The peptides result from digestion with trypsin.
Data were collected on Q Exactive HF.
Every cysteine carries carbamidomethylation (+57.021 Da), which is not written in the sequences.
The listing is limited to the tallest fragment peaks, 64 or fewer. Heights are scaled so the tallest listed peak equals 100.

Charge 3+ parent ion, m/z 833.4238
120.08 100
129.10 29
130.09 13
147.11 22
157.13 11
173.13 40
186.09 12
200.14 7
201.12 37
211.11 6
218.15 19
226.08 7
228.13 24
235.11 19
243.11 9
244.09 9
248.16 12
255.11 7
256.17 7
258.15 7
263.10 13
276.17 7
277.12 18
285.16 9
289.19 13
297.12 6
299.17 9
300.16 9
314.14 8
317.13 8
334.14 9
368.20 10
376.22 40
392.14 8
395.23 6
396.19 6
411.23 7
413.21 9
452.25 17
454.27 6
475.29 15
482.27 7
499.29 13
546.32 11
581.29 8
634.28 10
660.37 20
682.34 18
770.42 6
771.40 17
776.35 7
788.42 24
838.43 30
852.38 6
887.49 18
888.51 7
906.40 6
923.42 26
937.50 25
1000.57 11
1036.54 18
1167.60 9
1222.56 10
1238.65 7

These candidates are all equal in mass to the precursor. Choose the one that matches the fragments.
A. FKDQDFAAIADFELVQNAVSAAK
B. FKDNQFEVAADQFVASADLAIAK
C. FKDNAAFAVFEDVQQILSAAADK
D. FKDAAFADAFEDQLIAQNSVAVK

Result: A, FKDQDFAAIADFELVQNAVSAAK.

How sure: very strong
Ions assigned: 120.08: imm(F); 129.10: y1-18; 130.09: y1-17; 147.11: y1; 186.09: internal NA; 200.14: y2-18; 201.12: y2-17; 218.15: y2; 228.13: internal VQ; 235.11: internal DF-28; 243.11: internal QN; 244.09: internal DQ; 256.17: internal AAI; 258.15: internal AVS; 263.10: internal DF; 276.17: b2; 277.12: internal FE; 289.19: y3; 300.16: internal IAD; 314.14: internal QNA; 334.14: internal DFA; 376.22: y4; 392.14: internal DFE; 413.21: internal VQNA; 475.29: y5; 546.32: y6; 634.28: b5; 660.37: y7; 770.42: y8-18; 771.40: y8-17; 788.42: y8; 852.38: b7; 887.49: y9; 906.40: b8-17; 923.42: b8; 1000.57: y10; 1167.60: y22-17^2; 1222.56: b11
Likely interfering peptide: SLLNAMVVGVTEGFTK [z=2] - 248.16: y2; 395.23: y3; 452.25: y4; 581.29: y5; 682.34: y6; 838.43: y8; 937.50: y9; 1238.65: y12